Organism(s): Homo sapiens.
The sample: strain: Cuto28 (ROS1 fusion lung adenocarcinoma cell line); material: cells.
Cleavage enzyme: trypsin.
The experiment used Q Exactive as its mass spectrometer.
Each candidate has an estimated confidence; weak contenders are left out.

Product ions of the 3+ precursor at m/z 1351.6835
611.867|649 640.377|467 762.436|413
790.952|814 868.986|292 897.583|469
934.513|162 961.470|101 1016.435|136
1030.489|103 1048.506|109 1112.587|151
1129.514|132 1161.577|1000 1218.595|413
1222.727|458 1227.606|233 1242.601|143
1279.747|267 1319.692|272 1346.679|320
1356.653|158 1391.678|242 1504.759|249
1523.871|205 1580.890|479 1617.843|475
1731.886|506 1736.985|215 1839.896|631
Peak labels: y8++ at 611.867, y9++ at 640.377, y11++ at 762.436, y12++ at 790.952, y14++ at 868.986, y5 at 897.583, y15++ at 934.513, b7 at 961.470, b8-H2O at 1030.489, b8 at 1048.506, b9 at 1161.577, y19++ at 1218.595, y8 at 1222.727, y9 at 1279.747, b11 at 1391.678, b12 at 1504.759, y11 at 1523.871, y12 at 1580.890, b13 at 1617.843, b14 at 1731.886, y14 at 1736.985
Proposed sequence: [TMTpro]-APPC[Carbamidomethyl]SGSSITEIINPNY[Phospho]MGVGPFGPPMPLHVK[TMTpro], 0.90
Mods: a TMTpro tag on the N-terminus, carbamidomethylation on C4, phosphorylation on Y17 and a TMTpro tag on K32
Error: +0.7 ppm
Protein match: Phosphatidylinositol 3,4,5-trisphosphate 5-phosphatase 1 (INPP5D, Q92835)
Residues: 899-930
Precursor neutral mass: 4052.029 Da